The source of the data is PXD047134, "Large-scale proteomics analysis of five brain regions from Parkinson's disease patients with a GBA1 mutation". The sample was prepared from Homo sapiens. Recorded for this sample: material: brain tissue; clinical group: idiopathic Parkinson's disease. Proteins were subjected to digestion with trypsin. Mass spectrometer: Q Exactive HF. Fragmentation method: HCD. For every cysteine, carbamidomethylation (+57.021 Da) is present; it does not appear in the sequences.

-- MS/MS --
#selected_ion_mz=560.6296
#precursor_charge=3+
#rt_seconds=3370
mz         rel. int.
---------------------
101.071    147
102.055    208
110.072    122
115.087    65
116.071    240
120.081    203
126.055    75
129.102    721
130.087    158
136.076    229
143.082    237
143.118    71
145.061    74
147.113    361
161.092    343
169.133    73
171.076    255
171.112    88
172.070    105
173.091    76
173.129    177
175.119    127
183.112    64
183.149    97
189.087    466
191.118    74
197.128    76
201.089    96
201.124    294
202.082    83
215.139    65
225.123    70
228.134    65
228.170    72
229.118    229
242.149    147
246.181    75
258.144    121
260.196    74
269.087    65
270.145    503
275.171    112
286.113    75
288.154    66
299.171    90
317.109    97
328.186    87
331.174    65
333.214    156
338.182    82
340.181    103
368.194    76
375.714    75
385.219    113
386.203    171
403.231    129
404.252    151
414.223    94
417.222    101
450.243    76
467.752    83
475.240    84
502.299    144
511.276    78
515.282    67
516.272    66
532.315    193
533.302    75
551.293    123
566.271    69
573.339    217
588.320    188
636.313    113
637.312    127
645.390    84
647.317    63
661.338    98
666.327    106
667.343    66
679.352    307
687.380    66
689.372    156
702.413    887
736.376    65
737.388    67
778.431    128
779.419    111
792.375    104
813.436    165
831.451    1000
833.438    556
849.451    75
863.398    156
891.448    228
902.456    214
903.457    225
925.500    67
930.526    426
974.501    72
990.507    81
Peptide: LQHATQVAEEAVQQK
Confidence: confident, 99%
Mods: none | Matched intensity: 34% | Backbone bonds with an ion: 11 of 14 | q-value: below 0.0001 | Neutral mass: 1678.867 Da
Interpreted peaks: 101.071 [imm. Q], 102.055 [imm. E], 110.072 [imm. H], 129.102 [y1-H2O], 130.087 [y1-NH3], 147.113 [y1], 225.123 [b2-NH3], 242.149 [b2], 258.144 [y2-NH3], 275.171 [y2], 299.171 [int(QVA)], 331.174 [b6-H2O++], 340.181 [b6++], 385.219 [y3-H2O], 386.203 [y3-NH3], 403.231 [y3], 450.243 [b4], 502.299 [y4], 551.293 [b5], 573.339 [y5], 661.338 [b6-H2O], 679.352 [b6], 778.431 [b7], 831.451 [b8-H2O], 849.451 [b8], 902.456 [y8], 903.457 [y8 iso1]
Further peaks fit a co-eluting peptide: STVEGIQASVK (2+), giving 189.087 [b2], 246.181 [y2], 288.154 [b3], 333.214 [y3], 404.252 [y4], 645.390 [y6], 702.413 [y7], 930.526 [y9]